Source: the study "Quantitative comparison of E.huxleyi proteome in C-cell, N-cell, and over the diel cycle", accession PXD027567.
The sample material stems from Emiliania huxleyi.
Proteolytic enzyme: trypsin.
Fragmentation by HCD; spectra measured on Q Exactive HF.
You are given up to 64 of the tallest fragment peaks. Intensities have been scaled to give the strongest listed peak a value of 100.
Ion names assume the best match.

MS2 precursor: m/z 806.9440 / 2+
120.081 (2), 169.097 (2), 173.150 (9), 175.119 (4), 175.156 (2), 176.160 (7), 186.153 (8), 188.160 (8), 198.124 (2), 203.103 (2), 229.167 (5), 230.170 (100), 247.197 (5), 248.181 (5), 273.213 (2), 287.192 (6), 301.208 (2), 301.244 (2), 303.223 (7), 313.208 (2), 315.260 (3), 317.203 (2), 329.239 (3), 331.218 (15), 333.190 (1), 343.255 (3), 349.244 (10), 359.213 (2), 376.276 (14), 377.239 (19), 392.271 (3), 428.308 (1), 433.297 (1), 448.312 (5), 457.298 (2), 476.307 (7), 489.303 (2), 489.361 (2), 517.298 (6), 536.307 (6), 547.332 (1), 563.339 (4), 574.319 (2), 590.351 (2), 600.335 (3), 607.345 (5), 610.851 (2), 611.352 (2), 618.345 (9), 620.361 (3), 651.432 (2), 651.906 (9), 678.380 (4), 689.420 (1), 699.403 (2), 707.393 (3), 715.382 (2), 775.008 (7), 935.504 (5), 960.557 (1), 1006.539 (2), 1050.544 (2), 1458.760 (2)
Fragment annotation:
ion	m/z
imm(F)	120.081
intact tag	230.170
a1	349.244
y1	376.276
b1	377.239
a2	448.312
b2	476.307
y2	536.307
b3	563.339
y3	607.345
b4	620.361
y4	678.380
b5	707.393
b7	935.504
b8	1006.539
y8	1050.544
Potential peptides:
- [TMT6plex]-FVSGSVEAAC[Carbamidomethyl]K[TMT6plex]: 99%
Modified residues: a TMT 6/10/11-plex tag on the N-terminus, carbamidomethylation on C10 and a TMT 6/10/11-plex tag on K11 | Elemental formula: C65[13C]8H119N15[15N]2O21S | Calculated mass: 1611.8696 Da | Mass error: +2.4 ppm | Explained intensity: 53% | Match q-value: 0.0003